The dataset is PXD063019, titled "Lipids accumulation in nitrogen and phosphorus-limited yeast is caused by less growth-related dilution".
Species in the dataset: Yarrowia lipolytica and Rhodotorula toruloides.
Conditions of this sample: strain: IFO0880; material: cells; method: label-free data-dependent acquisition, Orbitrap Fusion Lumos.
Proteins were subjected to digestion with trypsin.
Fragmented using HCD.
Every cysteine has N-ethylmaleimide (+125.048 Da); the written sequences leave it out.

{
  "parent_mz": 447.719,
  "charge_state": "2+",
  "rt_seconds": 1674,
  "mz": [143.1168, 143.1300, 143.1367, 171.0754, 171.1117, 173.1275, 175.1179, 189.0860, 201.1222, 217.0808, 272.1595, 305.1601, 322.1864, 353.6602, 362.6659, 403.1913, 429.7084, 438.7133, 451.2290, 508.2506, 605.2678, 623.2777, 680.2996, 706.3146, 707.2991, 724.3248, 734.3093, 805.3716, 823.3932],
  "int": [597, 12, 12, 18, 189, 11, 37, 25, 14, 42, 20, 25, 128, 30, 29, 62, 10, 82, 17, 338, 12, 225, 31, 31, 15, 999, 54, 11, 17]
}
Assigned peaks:
* 724.3248 = y6
* 143.1168 = a2
* 508.2506 = y4
* 623.2777 = y5
* 171.1117 = b2
* 322.1864 = y2
* 438.7133 = prec-H2O²⁺
* 403.1913 = y7-H2O²⁺
* 217.0808 = internal-TD
* 175.1179 = y1
* 706.3146 = y6-H2O
* 353.6602 = y6-H2O²⁺
* 362.6659 = y6²⁺
* 305.1601 = y2-NH3
* 189.0860 = internal-TD-CO
* 272.1595 = b3
* 451.2290 = y3
* 823.3932 = y7
* 707.2991 = y6-NH3
* 201.1222 = internal-VT
* 605.2678 = y5-H2O
* 173.1275 = internal-VT-CO
Proposed peptide: AVTDGEFR (99%)
PTMs: none
Monoisotopic mass: 893.4243 Da
Bonds covered: 7 of 7
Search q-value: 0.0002